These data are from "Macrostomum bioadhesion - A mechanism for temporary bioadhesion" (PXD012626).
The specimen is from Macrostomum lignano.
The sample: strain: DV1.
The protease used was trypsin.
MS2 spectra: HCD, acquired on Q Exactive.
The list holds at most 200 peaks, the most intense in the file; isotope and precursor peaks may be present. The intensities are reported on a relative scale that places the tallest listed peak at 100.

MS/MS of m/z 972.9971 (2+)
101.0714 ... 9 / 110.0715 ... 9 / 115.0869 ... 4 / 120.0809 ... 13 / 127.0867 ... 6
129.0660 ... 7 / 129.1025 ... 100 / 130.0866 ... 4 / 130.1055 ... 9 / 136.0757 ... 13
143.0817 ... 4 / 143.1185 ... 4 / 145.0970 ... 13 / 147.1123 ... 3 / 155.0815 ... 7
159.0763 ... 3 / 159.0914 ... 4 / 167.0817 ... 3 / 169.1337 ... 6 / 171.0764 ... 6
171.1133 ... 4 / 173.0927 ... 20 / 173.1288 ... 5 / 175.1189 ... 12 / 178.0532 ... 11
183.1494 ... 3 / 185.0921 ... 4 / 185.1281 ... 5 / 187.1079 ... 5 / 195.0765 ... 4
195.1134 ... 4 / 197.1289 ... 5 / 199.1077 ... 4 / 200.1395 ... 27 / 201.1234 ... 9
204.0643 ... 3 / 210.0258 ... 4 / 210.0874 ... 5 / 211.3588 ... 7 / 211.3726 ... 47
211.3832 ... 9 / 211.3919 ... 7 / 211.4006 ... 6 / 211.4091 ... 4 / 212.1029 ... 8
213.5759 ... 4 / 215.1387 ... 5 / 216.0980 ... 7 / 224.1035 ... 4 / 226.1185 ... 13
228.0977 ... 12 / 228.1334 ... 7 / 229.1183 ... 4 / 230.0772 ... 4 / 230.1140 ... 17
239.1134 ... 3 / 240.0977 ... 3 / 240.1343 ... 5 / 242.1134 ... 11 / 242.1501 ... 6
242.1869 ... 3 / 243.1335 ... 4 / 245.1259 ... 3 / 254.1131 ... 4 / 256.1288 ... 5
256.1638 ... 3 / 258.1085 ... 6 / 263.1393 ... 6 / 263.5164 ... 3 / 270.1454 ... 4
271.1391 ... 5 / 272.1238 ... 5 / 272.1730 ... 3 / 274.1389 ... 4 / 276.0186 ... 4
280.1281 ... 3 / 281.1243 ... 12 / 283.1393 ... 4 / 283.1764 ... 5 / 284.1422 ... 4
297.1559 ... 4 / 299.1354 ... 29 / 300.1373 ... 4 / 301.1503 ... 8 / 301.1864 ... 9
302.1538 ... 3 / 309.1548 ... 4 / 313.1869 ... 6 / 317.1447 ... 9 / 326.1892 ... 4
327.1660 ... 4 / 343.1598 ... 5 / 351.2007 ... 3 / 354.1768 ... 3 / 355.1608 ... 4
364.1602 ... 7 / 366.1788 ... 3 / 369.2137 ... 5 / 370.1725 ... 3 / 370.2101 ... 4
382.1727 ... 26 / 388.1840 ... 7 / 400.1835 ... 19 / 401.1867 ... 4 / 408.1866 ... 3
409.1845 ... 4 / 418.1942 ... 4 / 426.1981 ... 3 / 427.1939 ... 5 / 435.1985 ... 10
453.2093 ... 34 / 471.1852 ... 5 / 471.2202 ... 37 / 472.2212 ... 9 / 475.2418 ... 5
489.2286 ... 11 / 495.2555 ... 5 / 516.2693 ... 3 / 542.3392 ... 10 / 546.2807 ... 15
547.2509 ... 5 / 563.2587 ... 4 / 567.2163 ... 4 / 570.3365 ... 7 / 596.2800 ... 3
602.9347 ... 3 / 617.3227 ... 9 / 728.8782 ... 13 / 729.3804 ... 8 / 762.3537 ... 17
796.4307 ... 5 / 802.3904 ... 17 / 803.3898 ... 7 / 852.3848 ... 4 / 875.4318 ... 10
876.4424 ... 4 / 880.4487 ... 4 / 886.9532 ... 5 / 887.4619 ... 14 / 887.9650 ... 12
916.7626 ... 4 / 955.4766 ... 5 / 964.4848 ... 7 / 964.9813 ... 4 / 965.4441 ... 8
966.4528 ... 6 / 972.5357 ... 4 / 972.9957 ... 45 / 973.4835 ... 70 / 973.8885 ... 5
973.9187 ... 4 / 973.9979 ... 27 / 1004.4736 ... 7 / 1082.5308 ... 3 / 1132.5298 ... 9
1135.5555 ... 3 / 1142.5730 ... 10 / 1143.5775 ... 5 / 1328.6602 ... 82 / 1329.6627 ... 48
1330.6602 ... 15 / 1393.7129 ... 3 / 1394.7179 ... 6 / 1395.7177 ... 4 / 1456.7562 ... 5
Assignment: TAGSTAKPVQEISEAGGRW
Chance of being right: 99%
Monoisotopic mass: 1943.9701 Da
Mass error: +4.9 ppm
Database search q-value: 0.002
Order taken from the database: T1-A2, P8-V9, S13-E14, G16-W19
Fragment assignments: 1328.6602 (y12+) | 1329.6627 (y12+ iso1) | 972.9957 (p++) | 471.2202 (b6-H2O+) | 299.1354 (b4-H2O+) | 173.0927 (b2+) | 400.1835 (b5-H2O+) | 762.3537 (y7+) | 230.1140 (b3+) | 1330.6602 (y12+ iso2) | 546.2807 (y5+) | 145.0970 (a2+) | 728.8782 (y13++) | 489.2286 (b6+) | 875.4318 (y8+) | 301.1864 (int TAK) | 317.1447 (b4+) | 472.2212 (b6-H2O+ iso1) | 101.0714 (imm Q) | 1132.5298 (y10+) | 617.3227 (b7+) | 212.1029 (b3-H2O+) | 729.3804 (y13++ iso1) | 155.0815 (b2-H2O+) | 216.0980 (int AGS) | 1004.4736 (y9+) | 964.4848 (p-NH3++) | 258.1085 (int EAG) | 283.1764 (int TAK-H2O) | 475.2418 (y4+) | 886.9532 (y17++) | 796.4307 (b9-NH3+) | 1456.7562 (y13+) | 300.1373 (b4-H2O+ iso1) | 964.9813 (p-NH3++ iso1) | 876.4424 (y8+ iso1) | 401.1867 (b5-H2O+ iso1) | 418.1942 (b5+) | 159.0914 (imm W) | 240.0977 (int EAG-H2O)